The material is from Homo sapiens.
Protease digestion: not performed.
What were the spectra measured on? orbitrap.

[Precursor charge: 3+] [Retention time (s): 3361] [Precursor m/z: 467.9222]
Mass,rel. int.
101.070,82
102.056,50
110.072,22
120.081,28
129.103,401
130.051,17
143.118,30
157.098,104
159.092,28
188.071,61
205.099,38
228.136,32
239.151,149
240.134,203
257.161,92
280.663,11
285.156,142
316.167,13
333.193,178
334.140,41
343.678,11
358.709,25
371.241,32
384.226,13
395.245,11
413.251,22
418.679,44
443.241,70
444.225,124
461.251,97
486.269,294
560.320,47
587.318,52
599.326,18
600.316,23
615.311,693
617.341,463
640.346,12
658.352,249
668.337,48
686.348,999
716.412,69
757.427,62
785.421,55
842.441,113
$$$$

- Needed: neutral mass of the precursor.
  1400.745 Da [(m/z − 1.00728) × 3].

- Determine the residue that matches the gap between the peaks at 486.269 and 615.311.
  The spacing comes out at 129.042. That corresponds to glutamate (E), residue mass 129.043.

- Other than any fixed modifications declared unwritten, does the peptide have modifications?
  Nope.

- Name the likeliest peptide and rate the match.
  RTLDEAVGVQKW
Confidence in the match: 0.99
Could also be: none close

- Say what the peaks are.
  205.10 -> y1, 333.19 -> y2, 461.25 -> y3, 560.32 -> y4, 280.66 -> y4²⁺, 617.34 -> y5, 716.41 -> y6, 358.71 -> y6²⁺, 371.24 -> b3, 486.27 -> b4, 615.31 -> b5, 686.35 -> b6, 343.68 -> b6²⁺, 785.42 -> b7, 842.44 -> b8, 599.33 -> b11²⁺, 316.17 -> y2-NH3, 443.24 -> y3-H2O, 444.23 -> y3-NH3, 600.32 -> y5-NH3, 668.34 -> b6-H2O, 587.32 -> a5, 658.35 -> a6, 757.43 -> a7, 129.10 -> internal VG-CO, 157.10 -> internal VG, 228.14 -> internal VQ, 257.16 -> internal QK, 285.16 -> internal GVQ, 384.23 -> internal VGVQ, 413.25 -> internal GVQK, 101.07 -> Imm-Q, 102.06 -> Imm-E, 159.09 -> Imm-W

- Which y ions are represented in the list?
  y1, y2, y3, y4, y5 and y6.